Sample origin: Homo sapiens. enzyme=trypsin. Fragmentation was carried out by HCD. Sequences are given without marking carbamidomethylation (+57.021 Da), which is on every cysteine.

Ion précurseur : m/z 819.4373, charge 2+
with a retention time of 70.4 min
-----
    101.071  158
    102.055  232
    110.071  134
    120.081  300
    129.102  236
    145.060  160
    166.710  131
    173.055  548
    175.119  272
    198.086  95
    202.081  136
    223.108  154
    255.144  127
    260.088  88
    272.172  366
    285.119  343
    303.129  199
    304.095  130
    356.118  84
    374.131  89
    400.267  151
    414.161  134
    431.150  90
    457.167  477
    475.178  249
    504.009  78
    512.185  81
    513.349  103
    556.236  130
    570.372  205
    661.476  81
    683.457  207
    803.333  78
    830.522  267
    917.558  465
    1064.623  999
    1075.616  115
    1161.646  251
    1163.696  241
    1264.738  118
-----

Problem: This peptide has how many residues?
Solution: It has 14 residues.

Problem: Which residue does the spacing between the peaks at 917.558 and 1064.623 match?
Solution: The peaks are 147.065 apart, matching phenylalanine (F) with residue mass 147.068.

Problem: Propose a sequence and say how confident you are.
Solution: (carb)-ESNTVFSFLGLKPR (confidence 99%)

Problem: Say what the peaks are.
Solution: y9 1064.62, b1 173.06, b4-H2O 457.17, y8 917.56, y2 272.17, int. SNT-H2O 285.12, immonium F 120.08, y1 175.12, y7 830.52, b4 475.18, y10 1163.70, immonium E 102.06, y6 683.46, y5 570.37, int. SNT 303.13, a1 145.06, y3 400.27, int. SN 202.08, b5-H2O 556.24, y2-NH3 255.14, y11 1264.74, y4 513.35, b3 374.13, b2 260.09, b3-H2O 356.12